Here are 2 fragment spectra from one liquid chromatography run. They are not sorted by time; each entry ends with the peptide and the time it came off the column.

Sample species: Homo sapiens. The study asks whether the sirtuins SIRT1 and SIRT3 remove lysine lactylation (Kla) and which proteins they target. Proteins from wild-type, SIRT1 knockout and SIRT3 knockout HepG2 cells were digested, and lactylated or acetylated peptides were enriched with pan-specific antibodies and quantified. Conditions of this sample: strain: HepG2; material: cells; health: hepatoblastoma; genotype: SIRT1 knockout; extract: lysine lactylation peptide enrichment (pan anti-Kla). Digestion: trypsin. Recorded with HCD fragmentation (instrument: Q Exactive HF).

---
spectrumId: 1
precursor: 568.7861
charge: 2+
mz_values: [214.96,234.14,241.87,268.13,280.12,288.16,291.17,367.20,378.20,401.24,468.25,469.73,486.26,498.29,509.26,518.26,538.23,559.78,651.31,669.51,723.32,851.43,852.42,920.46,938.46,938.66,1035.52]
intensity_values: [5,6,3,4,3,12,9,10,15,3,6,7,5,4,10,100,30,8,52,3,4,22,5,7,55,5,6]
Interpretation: TPSK(lac)LC(cam)SGSK
Certainty: high, 90%
Peak assignments: y9++ 518.26; y8 938.46; y6 651.31; y5 538.23; y7 851.43; y4 378.20; SK(lac) internal 288.16; y9-H2O++ 509.26; y3 291.17; precursor-H2O++ 559.78; y8-H2O 920.46; y8++ 469.73; y9 1035.52; b4-H2O 468.25; y2 234.14; b4 486.26; PSK(lac)L internal 498.29; b3-H2O 268.13; SK(lac)L internal 401.24
Eluted at 13.3 min

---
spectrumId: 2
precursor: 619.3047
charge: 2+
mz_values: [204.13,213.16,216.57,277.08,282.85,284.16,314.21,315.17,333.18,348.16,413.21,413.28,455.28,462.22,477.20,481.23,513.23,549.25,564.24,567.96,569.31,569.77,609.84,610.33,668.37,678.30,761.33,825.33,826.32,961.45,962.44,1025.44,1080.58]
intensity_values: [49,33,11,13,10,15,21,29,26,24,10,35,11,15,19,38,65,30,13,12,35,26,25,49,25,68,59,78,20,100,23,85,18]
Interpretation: VIK(lac)M(ox)ESEEGK
Certainty: high, 90%
Peak assignments: y8-CH4SO 961.45; y8 1025.44; y7 825.33; y6 678.30; y8++ 513.23; y7-CH4SO 761.33; y2 204.13; y8-CH4SO++ 481.23; b3 413.28; b2 213.16; y5 549.25; y3-H2O 315.17; y9++ 569.77; y3 333.18; K(lac)M(ox) internal 348.16; IK(lac) internal 314.21; K(lac)M(ox)E internal 477.20; y4 462.22; M(ox)E internal 277.08
Eluted at 10.9 min